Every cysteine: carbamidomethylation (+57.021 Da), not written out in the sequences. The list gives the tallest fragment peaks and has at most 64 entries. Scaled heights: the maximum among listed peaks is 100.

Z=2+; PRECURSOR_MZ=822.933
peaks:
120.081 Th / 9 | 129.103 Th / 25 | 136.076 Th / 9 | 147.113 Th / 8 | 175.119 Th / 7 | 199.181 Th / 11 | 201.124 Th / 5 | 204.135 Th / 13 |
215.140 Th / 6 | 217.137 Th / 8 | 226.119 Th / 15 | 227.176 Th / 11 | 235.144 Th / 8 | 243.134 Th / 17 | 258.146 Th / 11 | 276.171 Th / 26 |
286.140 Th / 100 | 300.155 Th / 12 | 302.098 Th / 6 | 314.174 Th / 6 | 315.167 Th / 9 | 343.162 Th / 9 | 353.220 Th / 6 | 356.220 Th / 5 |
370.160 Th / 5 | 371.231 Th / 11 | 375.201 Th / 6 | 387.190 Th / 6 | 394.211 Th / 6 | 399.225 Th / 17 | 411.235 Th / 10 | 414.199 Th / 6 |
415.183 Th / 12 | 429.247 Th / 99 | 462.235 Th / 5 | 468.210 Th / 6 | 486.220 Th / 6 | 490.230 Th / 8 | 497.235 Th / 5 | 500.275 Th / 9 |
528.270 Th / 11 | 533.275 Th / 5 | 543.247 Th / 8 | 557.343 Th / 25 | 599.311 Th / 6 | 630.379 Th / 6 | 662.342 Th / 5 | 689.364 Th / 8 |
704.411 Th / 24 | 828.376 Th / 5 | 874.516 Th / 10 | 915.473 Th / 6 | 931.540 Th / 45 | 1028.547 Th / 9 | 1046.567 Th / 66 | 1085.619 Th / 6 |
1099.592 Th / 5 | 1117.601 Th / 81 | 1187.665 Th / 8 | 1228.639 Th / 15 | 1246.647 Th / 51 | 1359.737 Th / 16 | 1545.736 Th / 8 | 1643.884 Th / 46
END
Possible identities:
1. GDLLEAN(+0.98)GGIFKPQGK	99%
Calculated mass: 1643.8519 Da | Source protein: Malate dehydrogenase (mdh1, A0ABY3Z0G5) | Location: 100-115 | Protein's organism: Streptomyces rimosus | Neutral mass: 1643.851 Da | Order not fixed by the main ion series: G1-L3, P13-Q14
Peak labels: 286.140: b3 | 429.247: y4 | 1117.601: y11 | 1046.567: y10 | 1246.647: y12 | 931.540: y9 | 276.171: int. FK | 129.103: y1-H2O | 557.343: y5 | 704.411: y6 | 399.225: b4 | 243.134: int. LE | 1359.737: y13 | 226.119: int. PQ | 1228.639: y12-H2O | 204.135: y2 | 528.270: b5 | 227.176: int. LL | 258.146: a3 | 199.181: int. LL-CO | 371.231: a4 | 411.235: y4-H2O | 874.516: y8 | 343.162: int. N(+0.98)GGI | 315.167: y3-NH3 | 120.081: immonium F | 500.275: a5 | 147.113: y1 | 375.201: int. GGIF | 314.174: int. LEA | 215.140: int. LE-CO | 599.311: b6 | 356.220: int. LLE | 828.376: b9

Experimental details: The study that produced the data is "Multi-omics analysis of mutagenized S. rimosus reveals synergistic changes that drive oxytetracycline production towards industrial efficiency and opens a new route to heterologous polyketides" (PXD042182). This sample is of Streptomyces rimosus subsp. rimosus origin. Sample conditions: material: cells. The peptides result from digestion with trypsin. Data acquired on Q Exactive HF. The software merged each recognised isotope cluster into one peak at charge 1.